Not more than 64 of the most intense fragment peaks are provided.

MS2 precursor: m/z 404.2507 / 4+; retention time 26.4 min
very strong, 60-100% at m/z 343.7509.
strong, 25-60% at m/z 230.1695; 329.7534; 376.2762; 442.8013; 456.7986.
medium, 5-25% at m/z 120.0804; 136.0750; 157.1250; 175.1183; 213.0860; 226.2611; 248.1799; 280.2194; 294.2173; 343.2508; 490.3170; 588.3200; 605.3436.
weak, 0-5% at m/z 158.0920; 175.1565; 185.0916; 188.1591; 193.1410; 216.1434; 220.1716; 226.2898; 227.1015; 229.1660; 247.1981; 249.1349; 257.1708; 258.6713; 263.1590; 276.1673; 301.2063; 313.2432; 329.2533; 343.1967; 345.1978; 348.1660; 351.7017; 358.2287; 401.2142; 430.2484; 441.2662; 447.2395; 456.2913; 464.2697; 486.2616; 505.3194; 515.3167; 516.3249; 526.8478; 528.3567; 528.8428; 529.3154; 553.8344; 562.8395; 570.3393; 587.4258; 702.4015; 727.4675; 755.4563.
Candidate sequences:
1. (tmt)-K(tmt)VPEPDNK(tmt) (almost certain)
Modifications: a TMT 6/10/11-plex tag on the N-terminus, a TMT 6/10/11-plex tag on K1 and a TMT 6/10/11-plex tag on K8
Monoisotopic mass: 1612.9757 Da
Error: -1.2 ppm
Share of listed intensity explained: 56%
Bond coverage: 6 of 7
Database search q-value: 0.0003
Protein: DNA topoisomerase 1 (TOP1, P11387)
Protein's organism: Homo sapiens
Explained peaks: 343.7509 b2^2; 230.1695 intact tag; 456.7986 b4^2; 376.2762 y1; 490.3170 y2; 294.2173 b1^2; 605.3436 y3; 213.0860 internal-PD; 588.3200 y3-NH3; 562.8395 b6^2; 351.7017 y4^2; 553.8344 b6-H2O^2; 587.4258 b1; 227.1015 internal-PE; 702.4015 y4; 185.0916 internal-PD-CO; 505.3194 b5^2

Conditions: The specimen is from Homo sapiens. The enzyme used for digestion was trypsin. Data were collected with HCD fragmentation on Orbitrap Fusion.